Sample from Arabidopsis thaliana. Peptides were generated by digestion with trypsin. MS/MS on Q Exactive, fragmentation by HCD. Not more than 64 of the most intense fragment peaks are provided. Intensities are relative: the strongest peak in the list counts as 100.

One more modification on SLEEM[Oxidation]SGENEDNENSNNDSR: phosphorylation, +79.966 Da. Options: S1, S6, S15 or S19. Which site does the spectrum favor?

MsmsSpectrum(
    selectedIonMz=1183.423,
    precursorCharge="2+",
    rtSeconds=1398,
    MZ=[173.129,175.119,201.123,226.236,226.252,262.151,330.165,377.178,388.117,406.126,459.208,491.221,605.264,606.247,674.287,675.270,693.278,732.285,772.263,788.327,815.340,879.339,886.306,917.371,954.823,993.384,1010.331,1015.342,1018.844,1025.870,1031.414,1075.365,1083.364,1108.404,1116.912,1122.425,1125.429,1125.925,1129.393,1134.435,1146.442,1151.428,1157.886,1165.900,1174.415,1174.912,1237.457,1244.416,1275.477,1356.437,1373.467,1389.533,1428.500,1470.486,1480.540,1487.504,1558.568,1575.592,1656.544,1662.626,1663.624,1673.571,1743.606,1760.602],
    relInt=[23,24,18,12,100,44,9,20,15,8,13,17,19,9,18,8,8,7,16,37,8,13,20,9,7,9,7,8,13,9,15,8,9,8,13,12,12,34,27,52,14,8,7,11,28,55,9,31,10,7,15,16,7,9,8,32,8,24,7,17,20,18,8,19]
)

Ion(s) y2 at 262.151, y3 at 377.178 and y5 at 605.264: match for S15, no match for S19. With the modification on S15 there is a fit to y9 at 1129.393, y10 at 1244.416 and y12 at 1487.504; with it on S6 there is not. S15, not S1, is consistent with y9 at 1129.393, y10 at 1244.416 and y12 at 1487.504. The answer is S15, corresponding to SLEEM[Oxidation]SGENEDNENS[Phospho]NNDSR.

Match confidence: 0.99
Marked peaks: 175.119: y1 +R; 262.151: y2 +S; 377.178: y3 +D; 491.221: y4 +N; 605.264: y5 +N; 772.263: y6 +S[Phospho]; 886.306: y7 +N; 1015.342: y8 +E; 1129.393: y9 +N; 1244.416: y10 +D; 1373.467: y11 +E; 1487.504: y12 +N; 1673.571: y14 +GE; 1760.602: y15 +S; 1018.844: y17++ +EM[Oxidation]; 1083.364: y18++ +E; 201.123: b2 +SL; 330.165: b3 +E; 459.208: b4 +E; 606.247: b5 +M[Oxidation]; 693.278: b6 +S; 879.339: b8 +GE; 993.384: b9 +N; 1122.425: b10 +E; 1237.457: b11 +D; 1480.540: b13 +NE; 674.287: y6-H3PO4; 788.327: y7-H3PO4; 917.371: y8-H3PO4; 1031.414: y9-H3PO4; 1146.442: y10-H3PO4; 1275.477: y11-H3PO4; 1356.437: y11-NH3; 1389.533: y12-H3PO4; 1470.486: y12-NH3; 1575.592: y14-H3PO4; 1656.544: y14-NH3; 1662.626: y15-H3PO4; 1010.331: y17-NH3++; 675.270: b6-H2O; 732.285: b7-H2O; 815.340: b8-CH4SO; 173.129: a2; 1134.435: p-H3PO4++; 1151.428: p-CH4SO++; 1174.415: p-H2O++; 1174.912: p-NH3++; 388.117: int EEM[Oxidation]-H2O; 406.126: int EEM[Oxidation]; 1663.624: y15-H3PO4 isotope